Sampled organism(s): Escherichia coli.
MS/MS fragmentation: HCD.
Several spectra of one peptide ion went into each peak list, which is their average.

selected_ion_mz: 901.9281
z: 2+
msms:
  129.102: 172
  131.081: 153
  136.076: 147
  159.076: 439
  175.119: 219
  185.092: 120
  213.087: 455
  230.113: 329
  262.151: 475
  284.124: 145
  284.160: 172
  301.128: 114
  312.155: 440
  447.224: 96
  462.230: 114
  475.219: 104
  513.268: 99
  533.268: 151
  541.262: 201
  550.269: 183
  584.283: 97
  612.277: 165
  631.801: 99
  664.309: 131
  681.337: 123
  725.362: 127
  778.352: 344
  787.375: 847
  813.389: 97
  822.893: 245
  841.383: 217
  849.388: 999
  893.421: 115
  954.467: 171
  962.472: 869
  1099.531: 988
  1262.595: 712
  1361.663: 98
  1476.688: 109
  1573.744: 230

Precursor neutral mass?
The value is 1801.842 Da, the product of (m/z − 1.00728) and 2.

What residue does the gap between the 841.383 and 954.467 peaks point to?
The difference is 113.084, which corresponds to leucine or isoleucine (L/I), residue mass 113.084.

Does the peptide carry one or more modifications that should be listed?
Negative.

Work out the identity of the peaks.
y1 +R 175.119 | y2 +S 262.151 | y4 +AE 462.230 | y5 +A 533.268 | y6 +M 664.309 | y7 +N 778.352 | y8 +A 849.388 | y9 +L 962.472 | y10 +H 1099.531 | y10++ 550.269 | y11 +Y 1262.595 | y11++ 631.801 | y12 +V 1361.663 | y12++ 681.337 | y13 +D 1476.688 | y14 +P 1573.744 | y14++ 787.375 | y15++ +A 822.893 | b2 +SA 159.076 | b3 +A 230.113 | b6 +PDV 541.262 | b8 +YH 841.383 | b9 +L 954.467 | a2 131.081 | a6 513.268 | a8 813.389 | prec-NH3++ 893.421 | int PD-CO 185.092 | int PD 213.087 | int APD 284.124 | int YH 301.128 | int PDV 312.155 | int PDVY 475.219 | int PDVYH 612.277 | int PDVYHL 725.362 | immonium Y 136.076

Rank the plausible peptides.
SAAPDVYHLANMAAESR
Estimated confidence: 99%

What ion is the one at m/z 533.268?
m/z 533.268, ion y5, the last 5 residues (AAESR), charge 1+.

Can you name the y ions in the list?
y1, y2, y4, y5, y6, y7, y8, y9, y10, y11, y12, y13, y14 and y15.

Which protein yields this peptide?
Isoaspartyl dipeptidase (iadA, P39377), residues 170 to 186.